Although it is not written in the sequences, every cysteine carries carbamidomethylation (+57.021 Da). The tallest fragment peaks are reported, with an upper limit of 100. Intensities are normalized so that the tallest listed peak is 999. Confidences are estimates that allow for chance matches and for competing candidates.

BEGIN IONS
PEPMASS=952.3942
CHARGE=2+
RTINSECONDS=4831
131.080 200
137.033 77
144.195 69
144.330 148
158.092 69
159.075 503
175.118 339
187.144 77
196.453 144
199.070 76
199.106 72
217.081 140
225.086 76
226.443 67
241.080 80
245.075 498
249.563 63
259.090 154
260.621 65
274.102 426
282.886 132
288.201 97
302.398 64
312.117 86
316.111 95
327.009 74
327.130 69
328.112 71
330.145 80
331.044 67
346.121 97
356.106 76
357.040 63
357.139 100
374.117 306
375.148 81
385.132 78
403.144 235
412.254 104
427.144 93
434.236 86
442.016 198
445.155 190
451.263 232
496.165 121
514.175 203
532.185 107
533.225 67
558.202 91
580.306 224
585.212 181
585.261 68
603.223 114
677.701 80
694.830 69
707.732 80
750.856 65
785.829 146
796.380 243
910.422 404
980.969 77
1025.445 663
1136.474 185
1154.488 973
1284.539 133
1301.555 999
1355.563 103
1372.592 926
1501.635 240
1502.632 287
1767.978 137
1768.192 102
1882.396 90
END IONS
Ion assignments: y(1)+ at 175.12, y(2)+ at 288.20, y(3)+ at 451.26, y(4)+ at 580.31, y(6)+ at 796.38, y(7)+ at 910.42, y(8)+ at 1025.45, y(9)+ at 1154.49, y(10)+ at 1301.56, y(11)+ at 1372.59, y(12)+ at 1501.64, b(2)+ at 159.08, b(3)+ at 274.10, b(4)+ at 403.14, b(5)+ at 532.19, b(6)+ at 603.22, y(1)-NH3+ at 158.09, y(3)-NH3+ at 434.24, y(9)-H2O+ at 1136.47, y(10)-NH3+ at 1284.54, y(11)-NH3+ at 1355.56, b(4)-H2O+ at 385.13, b(5)-H2O+ at 514.18, b(6)-H2O+ at 585.21, a(2)+ at 131.08, a(4)+ at 375.15, internal-SE-H2O at 199.07, internal-SE at 217.08, internal-EE-H2O at 241.08, internal-DE at 245.08, internal-EE at 259.09, internal-ADE at 316.11, internal-SEE-H2O at 328.11, internal-SEE at 346.12, internal-DEE-H2O at 356.11, internal-DEE at 374.12, internal-ADEE at 445.16, y(12)+ isotope at 1502.63
Proposed peptide: SADEEAFEDNSEEYIR (almost certain)
Elemental formula: C79H114N20O35
Calculated monoisotopic mass: 1902.7755 Da
Explained intensity: 76%
Cleavages seen: 13 of 15
Species: Sparus aurata
Measured neutral mass: 1902.774 Da
Stretches of unproven order: S1-A2, S11-E12

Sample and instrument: This one is from Sparus aurata. Experimental condition: material: skin mucus; treatment: hypoxia. Digestion was done with trypsin. Data acquired on Q Exactive.